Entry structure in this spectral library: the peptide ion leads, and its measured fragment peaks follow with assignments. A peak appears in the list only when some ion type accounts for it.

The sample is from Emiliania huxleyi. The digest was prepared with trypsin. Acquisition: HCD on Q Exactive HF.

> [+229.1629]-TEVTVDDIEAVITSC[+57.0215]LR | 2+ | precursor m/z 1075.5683
{158.093, 79} y1-NH3+, {173.129, 88} VT-CO internal, {175.119, 190} y1+, {183.113, 69} VT-H2O internal, {201.124, 97} VT internal, {230.171, 766} cleaved tag, {271.177, 31} y2-NH3+, {303.223, 238} a1+, {331.218, 345} b1+, {431.208, 61} y3-NH3+,
{432.266, 244} a2+, {442.251, 81} b2-H2O+, {460.261, 999} b2+, {531.336, 126} a3+, {559.330, 304} b3+, {632.383, 55} a4+, {636.315, 79} y5+, {642.367, 124} b4-H2O+, {660.377, 248} b4+, {749.398, 37} y6+,
{759.447, 65} b5+, {874.473, 164} b6+, {919.505, 131} y8+, {989.500, 398} b7+, {1161.632, 182} y10+, {1276.656, 63} y11+
Confidence: near certain, 99%

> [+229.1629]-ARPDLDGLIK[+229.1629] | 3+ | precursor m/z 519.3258
{213.087, 93} PD internal, {229.159, 68} b2++, {230.170, 999} cleaved tag, {273.212, 87} a1+, {301.207, 94} b1+, {335.198, 782} b4++, {376.276, 677} y1+, {440.282, 179} b2-NH3+, {449.254, 389} b6++, {477.764, 95} b7++,
{489.360, 303} y2+, {652.362, 176} b4-NH3+, {659.466, 183} y4+, {669.388, 53} b4+, {887.578, 41} y6+, {897.500, 64} b6+, {937.492, 40} b7-NH3+, {954.521, 40} b7+
Confidence: near certain, 99%

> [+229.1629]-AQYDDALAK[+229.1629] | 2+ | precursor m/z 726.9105
{136.076, 31} imm Y, {230.171, 999} cleaved tag, {273.213, 144} a1+, {301.208, 178} b1+, {376.276, 237} y1+, {401.271, 46} a2+, {429.266, 134} b2+, {447.313, 141} y2+, {560.398, 43} y3+, {564.335, 26} a3+,
{592.330, 21} b3+, {631.435, 115} y4+, {707.357, 76} b4+, {746.461, 40} y5+, {822.384, 118} b5+, {861.488, 18} y6+, {893.421, 54} b6+, {1006.506, 37} b7+
Confidence: near certain, 99%

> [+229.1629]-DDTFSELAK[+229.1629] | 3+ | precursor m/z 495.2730
{102.055, 132} imm E, {120.081, 548} imm F, {230.170, 999} cleaved tag, {345.197, 70} b1+, {376.276, 788} y1+, {447.313, 562} y2+, {460.224, 197} b2+, {543.261, 40} b3-H2O+, {560.397, 101} y3+, {561.272, 141} b3+,
{680.346, 48} a4+, {708.339, 48} b4+, {777.362, 56} b5-H2O+
Confidence: near certain, 99%